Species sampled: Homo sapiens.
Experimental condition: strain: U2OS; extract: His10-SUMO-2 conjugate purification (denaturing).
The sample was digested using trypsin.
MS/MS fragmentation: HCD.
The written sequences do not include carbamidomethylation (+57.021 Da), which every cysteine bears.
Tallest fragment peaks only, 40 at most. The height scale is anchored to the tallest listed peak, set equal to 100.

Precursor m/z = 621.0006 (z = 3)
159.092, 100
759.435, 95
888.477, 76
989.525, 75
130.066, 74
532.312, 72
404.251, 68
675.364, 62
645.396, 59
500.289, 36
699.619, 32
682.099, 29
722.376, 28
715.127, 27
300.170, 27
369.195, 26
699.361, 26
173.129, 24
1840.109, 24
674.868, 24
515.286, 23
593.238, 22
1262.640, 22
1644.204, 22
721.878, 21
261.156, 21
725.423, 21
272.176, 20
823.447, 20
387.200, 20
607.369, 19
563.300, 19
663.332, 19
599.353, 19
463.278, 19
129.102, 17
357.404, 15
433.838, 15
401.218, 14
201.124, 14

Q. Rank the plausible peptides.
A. {"VTWLVSWTENIQGSIK": 0.99}

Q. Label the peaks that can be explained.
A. {"y1-18": 129.102, "imm(W)": 159.092, "a2": 173.129, "b2": 201.124, "internal-WL-28": 272.176, "internal-WL": 300.170, "b3-18": 369.195, "b3": 387.200, "internal-TWL": 401.218, "y4": 404.251, "b4": 500.289, "y5-17": 515.286, "y5": 532.312, "b5": 599.353, "y6": 645.396, "y7": 759.435, "y8": 888.477, "y9": 989.525, "y11": 1262.640}

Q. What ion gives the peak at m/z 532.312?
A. m/z 532.312: y5, the last 5 residues (QGSIK), charge 1+.

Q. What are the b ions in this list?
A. b2, b3, b4 and b5.

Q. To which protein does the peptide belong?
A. DNA topoisomerase 1 (TOP1, P11387), residues 410 to 425.